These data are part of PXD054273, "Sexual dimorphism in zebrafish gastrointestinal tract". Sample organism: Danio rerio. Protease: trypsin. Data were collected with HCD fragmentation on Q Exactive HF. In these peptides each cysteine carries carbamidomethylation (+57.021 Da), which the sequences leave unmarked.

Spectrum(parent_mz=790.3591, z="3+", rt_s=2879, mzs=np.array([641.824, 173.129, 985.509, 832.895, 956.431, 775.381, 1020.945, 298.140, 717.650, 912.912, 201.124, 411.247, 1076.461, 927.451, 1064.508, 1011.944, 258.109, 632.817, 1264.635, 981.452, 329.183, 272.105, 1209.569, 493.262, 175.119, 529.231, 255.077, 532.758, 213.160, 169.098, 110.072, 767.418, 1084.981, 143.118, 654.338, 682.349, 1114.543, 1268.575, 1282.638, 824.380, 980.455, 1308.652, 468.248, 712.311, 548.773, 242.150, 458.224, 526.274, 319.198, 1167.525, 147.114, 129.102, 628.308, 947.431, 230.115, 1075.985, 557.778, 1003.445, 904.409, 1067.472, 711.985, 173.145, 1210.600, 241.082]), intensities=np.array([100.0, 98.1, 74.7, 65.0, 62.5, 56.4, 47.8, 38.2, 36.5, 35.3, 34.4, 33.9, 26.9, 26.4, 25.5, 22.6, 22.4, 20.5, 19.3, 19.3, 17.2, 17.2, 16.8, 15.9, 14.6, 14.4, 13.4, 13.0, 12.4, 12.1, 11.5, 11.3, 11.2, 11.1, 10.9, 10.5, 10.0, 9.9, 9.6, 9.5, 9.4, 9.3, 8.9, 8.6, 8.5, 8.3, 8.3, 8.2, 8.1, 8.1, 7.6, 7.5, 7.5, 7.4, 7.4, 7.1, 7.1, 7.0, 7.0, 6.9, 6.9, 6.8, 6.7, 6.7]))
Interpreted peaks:
| m/z | ion |
|---|---|
| 175.119 | y1 |
| 411.247 | y3 |
| 526.274 | y4 |
| 654.338 | y5 |
| 767.418 | y6 |
| 927.451 | y7 |
| 1064.508 | y8 |
| 532.758 | y8++ |
| 1264.635 | y10 |
| 632.817 | y10++ |
| 682.349 | y11++ |
| 775.381 | y13++ |
| 832.895 | y14++ |
| 912.912 | y15++ |
| 956.431 | y16++ |
| 1020.945 | y17++ |
| 1084.981 | y18++ |
| 201.124 | b2 |
| 329.183 | b3 |
| 458.224 | b4 |
| 824.380 | y14-NH3++ |
| 947.431 | y16-H2O++ |
| 1011.944 | y17-H2O++ |
| 1076.461 | y18-NH3++ |
| 173.129 | a2 |
| 230.115 | int. QE-CO |
| 242.150 | int. LQ |
| 258.109 | int. QE |
| 110.072 | imm(H) |
Proposed peptide: SLQESCN(deam)GEVSLHCLQDHVR (prob. 99%)
PTMs: deamidation on N7 | Chemical formula: C95H153N31O36S2 | Theoretical neutral mass: 2368.0536 Da | Error: +0.8 ppm | Share of listed intensity explained: 57% | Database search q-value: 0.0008 | Source protein: Transmembrane protein 214 (tmem214, F1QEL0) | Measured neutral mass: 2368.055 Da